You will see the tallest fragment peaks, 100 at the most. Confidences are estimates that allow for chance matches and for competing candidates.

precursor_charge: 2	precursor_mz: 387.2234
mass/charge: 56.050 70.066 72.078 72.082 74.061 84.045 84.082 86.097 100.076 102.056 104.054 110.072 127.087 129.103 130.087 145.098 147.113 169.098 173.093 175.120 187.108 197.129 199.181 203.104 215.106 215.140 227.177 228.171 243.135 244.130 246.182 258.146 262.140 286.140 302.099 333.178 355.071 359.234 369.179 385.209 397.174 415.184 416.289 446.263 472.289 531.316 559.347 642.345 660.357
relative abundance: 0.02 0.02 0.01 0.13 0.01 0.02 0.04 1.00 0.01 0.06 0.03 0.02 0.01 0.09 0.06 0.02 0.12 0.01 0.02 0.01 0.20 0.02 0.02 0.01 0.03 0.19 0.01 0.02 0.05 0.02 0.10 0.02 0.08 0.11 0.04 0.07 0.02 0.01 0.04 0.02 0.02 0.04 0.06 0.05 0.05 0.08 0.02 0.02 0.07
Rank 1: LEDGLVK, high, 99%
Theoretical neutral mass: 772.4331 Da
Matched intensity: 73%
Backbone bonds with an ion: 6 of 6
Protein match: End binding 1 protein (FUG_LOCUS103818, A0A1B0P444)
Position in protein: 208-214
Neutral mass: 772.432 Da
Order taken from the database: none
Fragment assignments:
mz,ion
86.097,imm(L/I)
215.140,a2
72.082,imm(V)
147.113,y1
286.140,internal DGL
246.182,y2
129.103,y1-H2O
531.316,y5
660.357,y6
416.289,y4
130.087,y1-NH3
102.056,imm(E)
243.135,b2
84.082,imm(K-NH3)
302.099,internal EDG
415.184,b4
397.174,b4-H2O
84.045,imm(E-H2O)
385.209,internal DGLV
642.345,y6-H2O
228.171,y2-H2O

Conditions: The specimen is from Fusarium graminearum. The sample: extract: stress granule-enriched fraction. Protease for the digest: trypsin. The peptides were measured on Q Exactive.